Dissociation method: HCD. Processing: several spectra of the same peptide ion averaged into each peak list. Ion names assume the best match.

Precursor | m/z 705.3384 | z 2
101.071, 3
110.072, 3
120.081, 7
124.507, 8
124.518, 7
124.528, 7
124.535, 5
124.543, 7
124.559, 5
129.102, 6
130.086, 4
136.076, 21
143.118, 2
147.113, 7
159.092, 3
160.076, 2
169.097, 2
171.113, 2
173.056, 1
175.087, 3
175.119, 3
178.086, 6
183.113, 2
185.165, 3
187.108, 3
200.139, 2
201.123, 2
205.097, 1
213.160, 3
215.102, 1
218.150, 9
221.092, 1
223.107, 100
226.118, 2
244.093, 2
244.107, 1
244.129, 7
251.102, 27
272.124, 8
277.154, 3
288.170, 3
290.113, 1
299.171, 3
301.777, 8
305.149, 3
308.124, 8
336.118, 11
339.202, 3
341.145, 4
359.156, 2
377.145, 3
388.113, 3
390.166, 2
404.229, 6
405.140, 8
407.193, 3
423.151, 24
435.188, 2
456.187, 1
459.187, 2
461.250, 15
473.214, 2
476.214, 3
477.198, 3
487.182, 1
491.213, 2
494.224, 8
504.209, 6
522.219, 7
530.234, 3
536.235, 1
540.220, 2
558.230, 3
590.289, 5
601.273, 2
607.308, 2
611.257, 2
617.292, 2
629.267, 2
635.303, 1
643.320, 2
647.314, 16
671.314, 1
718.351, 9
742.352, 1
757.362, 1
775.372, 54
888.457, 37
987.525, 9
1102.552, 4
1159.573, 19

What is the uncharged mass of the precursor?
(m/z − 1.00728) × 2 = 1408.662 Da.

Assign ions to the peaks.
{"y1 +K": 147.113, "y2 +A": 218.150, "y3 +W": 404.229, "y4 +G": 461.250, "y5 +E": 590.289, "y6 +G": 647.314, "y7 +A": 718.351, "y8 +G": 775.372, "y9 +L": 888.457, "y10 +V": 987.525, "y11 +D": 1102.552, "y12 +G": 1159.573, "b2 +SY": 251.102, "b3 +G": 308.124, "b4 +D": 423.151, "b5 +V": 522.219, "b6 +L": 635.303, "y1-H2O": 129.102, "y1-NH3": 130.086, "y2-H2O": 200.139, "y2-NH3": 201.123, "y8-H2O": 757.362, "b3-H2O": 290.113, "b4-H2O": 405.140, "b5-H2O": 504.209, "b6-H2O": 617.292, "a2": 223.107, "a5": 494.224, "a6": 607.308, "int(LG-CO)": 143.118, "int(LG)": 171.113, "int(GD)": 173.056, "int(VL-CO)": 185.165, "int(DV-CO)": 187.108, "int(VL)": 213.160, "int(DV)": 215.102, "int(YG)": 221.092, "int(GEG)": 244.093, "int(GW)": 244.107, "int(GDV)": 272.124, "int(LGAG)": 299.171, "int(YGD)": 336.118, "int(YGDV)": 435.188, "Y immonium": 136.076, "W immonium": 159.092}

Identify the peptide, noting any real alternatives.
SYGDVLGAGEGWAK
Confidence: high, 99%
Could also be: none

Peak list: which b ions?
b2, b3, b4, b5 and b6.

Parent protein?
Phosphoribosylformylglycinamidine synthase (purL, P15254), residues 1095 to 1108.

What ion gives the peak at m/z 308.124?
m/z 308.124 = b3; the first 3 residues (SYG), charge 1+.

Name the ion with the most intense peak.
It is a2 at m/z 223.107: the first 2 residues (SY), charge 1+, minus CO.